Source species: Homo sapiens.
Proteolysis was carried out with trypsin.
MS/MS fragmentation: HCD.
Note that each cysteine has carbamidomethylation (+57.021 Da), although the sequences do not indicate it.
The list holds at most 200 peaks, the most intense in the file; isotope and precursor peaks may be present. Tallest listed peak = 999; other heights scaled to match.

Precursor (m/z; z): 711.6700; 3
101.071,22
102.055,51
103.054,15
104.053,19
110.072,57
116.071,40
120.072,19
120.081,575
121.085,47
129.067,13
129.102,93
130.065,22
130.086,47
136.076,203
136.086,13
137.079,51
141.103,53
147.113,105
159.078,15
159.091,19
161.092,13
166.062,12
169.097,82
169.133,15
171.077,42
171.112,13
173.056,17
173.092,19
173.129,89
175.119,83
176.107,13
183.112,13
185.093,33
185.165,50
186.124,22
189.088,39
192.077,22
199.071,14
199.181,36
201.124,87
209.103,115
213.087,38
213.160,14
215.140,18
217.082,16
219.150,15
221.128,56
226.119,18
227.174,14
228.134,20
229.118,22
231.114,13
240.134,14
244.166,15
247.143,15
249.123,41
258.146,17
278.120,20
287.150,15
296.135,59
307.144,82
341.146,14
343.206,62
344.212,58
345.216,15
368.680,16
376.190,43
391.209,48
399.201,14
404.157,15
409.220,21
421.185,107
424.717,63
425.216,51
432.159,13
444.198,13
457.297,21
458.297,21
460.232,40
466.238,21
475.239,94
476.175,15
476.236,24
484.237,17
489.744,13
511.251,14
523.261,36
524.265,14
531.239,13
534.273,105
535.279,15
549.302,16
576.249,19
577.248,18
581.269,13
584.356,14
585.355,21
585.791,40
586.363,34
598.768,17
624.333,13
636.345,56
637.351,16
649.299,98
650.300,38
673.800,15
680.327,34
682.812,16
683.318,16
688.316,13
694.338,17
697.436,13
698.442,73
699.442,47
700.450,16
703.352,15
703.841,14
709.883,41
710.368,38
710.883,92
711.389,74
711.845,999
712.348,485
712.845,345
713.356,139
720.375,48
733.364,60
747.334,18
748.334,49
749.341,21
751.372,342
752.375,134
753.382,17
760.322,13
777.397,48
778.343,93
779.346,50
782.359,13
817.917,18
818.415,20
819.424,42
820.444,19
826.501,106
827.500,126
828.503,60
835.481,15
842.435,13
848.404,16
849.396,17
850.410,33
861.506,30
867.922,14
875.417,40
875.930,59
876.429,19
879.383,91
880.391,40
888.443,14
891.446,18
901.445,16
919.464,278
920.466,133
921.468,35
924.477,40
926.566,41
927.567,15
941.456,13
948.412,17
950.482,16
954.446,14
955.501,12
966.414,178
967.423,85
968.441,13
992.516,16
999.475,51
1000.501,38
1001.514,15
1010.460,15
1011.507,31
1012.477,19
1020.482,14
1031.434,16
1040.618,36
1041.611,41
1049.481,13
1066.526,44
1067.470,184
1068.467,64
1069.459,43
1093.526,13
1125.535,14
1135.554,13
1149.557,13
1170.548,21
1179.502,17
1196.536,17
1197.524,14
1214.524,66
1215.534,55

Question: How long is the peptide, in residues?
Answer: Number of residues: 20.

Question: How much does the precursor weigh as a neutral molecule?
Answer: 2131.988 Da, from (m/z − 1.00728) × 3.

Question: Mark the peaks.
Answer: 102.055: Imm-E, 110.072: Imm-H, 120.081: Imm-F, 121.085: Imm-F+i, 129.102: y1-H2O, 130.086: y1-NH3, 141.103: internal PA-CO, 147.113: y1, 161.092: internal TS-CO, 169.097: internal PA, 171.077: internal TS-H2O, 171.112: internal LG, 173.129: internal SL-CO, 183.112: internal SL-H2O, 185.093: internal DP-CO, 189.088: internal TS, 201.124: internal SL, 209.103: b2, 213.087: internal DP, 221.128: internal FT-CO, 228.134: internal LN, 229.118: internal LD, 231.114: internal FT-H2O, 240.134: internal SLG-H2O, 249.123: internal FT, 258.146: internal SLG, 278.120: b3-H2O, 296.135: b3, 307.144: y2, 376.190: b8²⁺, 391.209: b4-H2O, 404.157: y3-NH3, 409.220: b4, 421.185: y3, 424.717: b9²⁺, 425.216: b9²⁺+i, 460.232: b10²⁺, 466.238: b5, 523.261: b6, 524.265: b6+i, 534.273: y4, 535.279: y4+i, 598.768: y10-H2O²⁺, 636.345: b7, 637.351: b7+i, 649.299: y5, 650.300: y5+i, 682.812: y12-H2O²⁺, 683.318: y12-H2O²⁺+i, 733.364: b8-H2O, 751.372: b8, 752.375: b8+i, 753.382: b8+2i, 760.322: y6-H2O, 778.343: y6, 779.346: y6+i, 879.383: y7, 880.391: y7+i, 901.445: b10-H2O, 919.464: b10, 920.466: b10+i, 921.468: b10+2i, 948.412: y8-H2O, 954.446: y18-NH3²⁺, 966.414: y8, 967.423: y8+i, 1066.526: b11, 1067.470: y9, 1068.467: y9+i, 1149.557: b12-H2O, 1196.536: y10-H2O, 1197.524: y10-NH3, 1214.524: y10, 1215.534: y10+i

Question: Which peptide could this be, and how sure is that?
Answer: AHSLGGLDPAFTSTEDLNCK [99%]

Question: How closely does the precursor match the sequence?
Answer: Calculation gives m/z 711.6688, hence an error of +1.8 ppm.

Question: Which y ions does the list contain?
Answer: y1, y2, y3, y4, y5, y6, y7, y8, y9 and y10.